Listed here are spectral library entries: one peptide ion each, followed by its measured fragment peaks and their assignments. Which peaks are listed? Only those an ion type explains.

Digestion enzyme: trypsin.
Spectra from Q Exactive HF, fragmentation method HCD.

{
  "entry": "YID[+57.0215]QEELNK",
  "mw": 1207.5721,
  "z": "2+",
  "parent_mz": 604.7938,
  "x": [129.102,130.086,136.076,147.113,244.129,249.160,258.145,259.093,261.155,277.154,286.140,301.114,354.164,372.175,374.240,387.150,430.155,449.203,503.281,559.200,632.327,743.356,760.382,915.406,932.433,1045.512],
  "I": [21,7,100,14,4,85,10,2,13,11,3,14,2,2,10,2,10,5,8,14,7,5,4,5,39,6],
  "ion": ["y1-H2O","y1-NH3","imm(Y)","y1","y2-NH3","a2","int(ID[+57.0215]-CO)","int(EE)","y2","b2","int(ID[+57.0215])","int(D[+57.0215]Q)","int(EEL-H2O)","int(EEL)","y3","int(QEE)","int(D[+57.0215]QE)","b3","y4","int(D[+57.0215]QEE)","y5","y6-NH3","y6","y7-NH3","y7","y8"]
}
P(correct): 90%